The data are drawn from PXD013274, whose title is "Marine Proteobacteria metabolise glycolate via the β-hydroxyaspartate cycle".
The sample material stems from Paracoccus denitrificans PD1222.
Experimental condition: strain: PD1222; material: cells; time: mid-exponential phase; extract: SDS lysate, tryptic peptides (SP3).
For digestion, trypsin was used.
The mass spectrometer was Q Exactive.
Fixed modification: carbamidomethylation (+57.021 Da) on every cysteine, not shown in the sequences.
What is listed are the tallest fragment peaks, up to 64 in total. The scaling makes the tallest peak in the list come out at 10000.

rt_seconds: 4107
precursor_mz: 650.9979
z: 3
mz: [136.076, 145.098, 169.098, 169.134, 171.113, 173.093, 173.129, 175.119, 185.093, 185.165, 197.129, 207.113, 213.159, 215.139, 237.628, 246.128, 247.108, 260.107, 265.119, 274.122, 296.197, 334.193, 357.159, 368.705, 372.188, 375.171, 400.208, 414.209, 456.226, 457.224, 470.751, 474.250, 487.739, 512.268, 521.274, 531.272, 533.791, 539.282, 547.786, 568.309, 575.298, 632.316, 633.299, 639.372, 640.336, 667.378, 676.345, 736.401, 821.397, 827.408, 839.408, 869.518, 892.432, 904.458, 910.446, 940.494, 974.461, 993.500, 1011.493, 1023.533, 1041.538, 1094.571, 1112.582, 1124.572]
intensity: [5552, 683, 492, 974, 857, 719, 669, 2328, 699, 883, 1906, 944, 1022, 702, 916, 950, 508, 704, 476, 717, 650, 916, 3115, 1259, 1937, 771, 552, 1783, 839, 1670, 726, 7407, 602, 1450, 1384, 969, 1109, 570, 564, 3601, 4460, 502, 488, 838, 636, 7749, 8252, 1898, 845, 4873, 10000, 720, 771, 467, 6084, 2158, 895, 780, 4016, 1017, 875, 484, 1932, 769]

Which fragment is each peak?
175.12 -> y1 +R, 474.25 -> y4 +PMA, 237.63 -> y4 2+, 575.30 -> y5 +T, 676.35 -> y6 +T, 839.41 -> y7 +Y, 910.45 -> y8 +A, 1011.49 -> y9 +T, 1124.57 -> y10 +L, 372.19 -> b4, 568.31 -> b6 +PV, 667.38 -> b7 +V, 334.19 -> b7 2+, 827.41 -> b8 +C, 414.21 -> b8 2+, 940.49 -> b9 +L, 470.75 -> b9 2+, 1041.54 -> b10 +T, 521.27 -> b10 2+, 1112.58 -> b11 +A, 457.22 -> y4-NH3, 821.40 -> y7-H2O, 892.43 -> y8-H2O, 169.10 -> b2-NH3, 1023.53 -> b10-H2O, 512.27 -> b10-H2O 2+, 1094.57 -> b11-H2O, 547.79 -> b11-H2O 2+, 145.10 -> internal TA-CO, 169.13 -> internal PV-CO, 173.09 -> internal TA, 197.13 -> internal PV, 215.14 -> internal LT, 246.13 -> internal CL-CO, 247.11 -> internal YT-H2O, 260.11 -> internal VC, 265.12 -> internal YT, 274.12 -> internal CL, 296.20 -> internal PVV, 357.16 -> internal CLT-H2O, 375.17 -> internal CLT, 456.23 -> internal PVVC, 136.08 -> Y immonium

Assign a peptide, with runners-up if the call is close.
KGGEPVVCLTAYTTPMAR (very high, 99%)

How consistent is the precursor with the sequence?
Calc. m/z 650.9974, error +0.8 ppm.

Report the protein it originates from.
3-methyl-2-oxobutanoate hydroxymethyltransferase (panB, A1B2L0), residues 20 to 37.